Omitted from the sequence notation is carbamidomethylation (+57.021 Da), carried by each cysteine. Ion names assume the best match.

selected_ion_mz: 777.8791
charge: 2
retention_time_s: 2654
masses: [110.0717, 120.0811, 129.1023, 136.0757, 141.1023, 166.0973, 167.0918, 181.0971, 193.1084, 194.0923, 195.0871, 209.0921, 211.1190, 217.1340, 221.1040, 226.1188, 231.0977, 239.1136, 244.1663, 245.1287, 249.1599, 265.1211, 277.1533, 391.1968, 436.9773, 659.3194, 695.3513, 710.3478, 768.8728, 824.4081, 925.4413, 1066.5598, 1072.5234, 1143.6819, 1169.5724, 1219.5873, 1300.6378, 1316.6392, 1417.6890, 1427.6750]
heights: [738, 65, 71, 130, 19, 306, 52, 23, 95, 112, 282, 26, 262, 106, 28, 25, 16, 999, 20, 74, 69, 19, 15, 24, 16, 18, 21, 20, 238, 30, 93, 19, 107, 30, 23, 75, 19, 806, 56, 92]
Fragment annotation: y3 +PQF at 391.1968, y6 +NYR at 824.4081, y8 +FT at 1072.5234, y9 +F at 1219.5873, y10 +P at 1316.6392, y11 +T at 1417.6890, b2 +HT at 239.1136, b2-H2O at 221.1040, a2 at 211.1190, precursor-H2O(2+) at 768.8728, int(PF-CO) at 217.1340, int(PQ) at 226.1188, int(PF) at 245.1287, immonium H at 110.0717, immonium F at 120.0811, immonium Y at 136.0757
Peptide: HTPFFTNYRPQF
Estimated probability: 0.99
Modifications: none; Calculated mass: 1553.7415 Da; Explained intensity: 72%; Backbone bonds with an ion: 6 of 11; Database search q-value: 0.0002; Species: Caulobacter vibrioides; Neutral mass: 1553.744 Da

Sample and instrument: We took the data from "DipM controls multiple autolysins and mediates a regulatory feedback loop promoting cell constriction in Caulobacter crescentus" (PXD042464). organism=Caulobacter vibrioides. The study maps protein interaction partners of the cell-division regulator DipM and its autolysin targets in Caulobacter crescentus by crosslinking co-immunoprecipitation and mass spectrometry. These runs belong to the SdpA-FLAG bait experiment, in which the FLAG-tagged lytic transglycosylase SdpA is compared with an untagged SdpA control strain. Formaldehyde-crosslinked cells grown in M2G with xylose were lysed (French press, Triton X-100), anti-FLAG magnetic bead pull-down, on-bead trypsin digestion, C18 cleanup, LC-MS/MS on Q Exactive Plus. Experimental condition: strain: NA1000 derivative; material: cells; extract: anti-FLAG co-immunoprecipitation after formaldehyde crosslinking. Peptides were generated by digestion with trypsin. For these measurements the instrument was Q Exactive Plus and fragmentation was done by HCD.